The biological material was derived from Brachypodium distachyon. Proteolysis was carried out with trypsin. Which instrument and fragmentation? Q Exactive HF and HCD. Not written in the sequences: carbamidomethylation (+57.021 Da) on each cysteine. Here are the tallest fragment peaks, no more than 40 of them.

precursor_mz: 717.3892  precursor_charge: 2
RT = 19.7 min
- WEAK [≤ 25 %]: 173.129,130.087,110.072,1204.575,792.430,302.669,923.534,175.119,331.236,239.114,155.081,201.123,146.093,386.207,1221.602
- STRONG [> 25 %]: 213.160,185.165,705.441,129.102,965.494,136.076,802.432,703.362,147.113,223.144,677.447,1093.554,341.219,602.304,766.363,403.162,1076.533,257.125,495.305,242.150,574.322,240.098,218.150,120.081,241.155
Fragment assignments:
147.11 y_1 +K
218.15 y_2 +A
331.24 y_3 +L
574.32 y_5 +NE
703.36 y_6 +E
802.43 y_7 +V
965.49 y_8 +Y
1093.55 y_9 +Q
1221.60 y_10 +Q
213.16 b_2 +VL
341.22 b_3 +Q
129.10 y_1-H2O
130.09 y_1-NH3
201.12 y_2-NH3
1076.53 y_9-NH3
1204.58 y_10-NH3
602.30 y_10-H2O(2+)
185.17 a_2
242.15 internal-LQ
257.13 internal-QQ
136.08 immonium Y
Possible identities:
1) VLQQYVENELAK - confident
Modified residues: none
Precursor error: +5.3 ppm
Backbone bonds with an ion: 9 of 11
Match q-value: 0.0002
Protein's organism: Brachypodium distachyon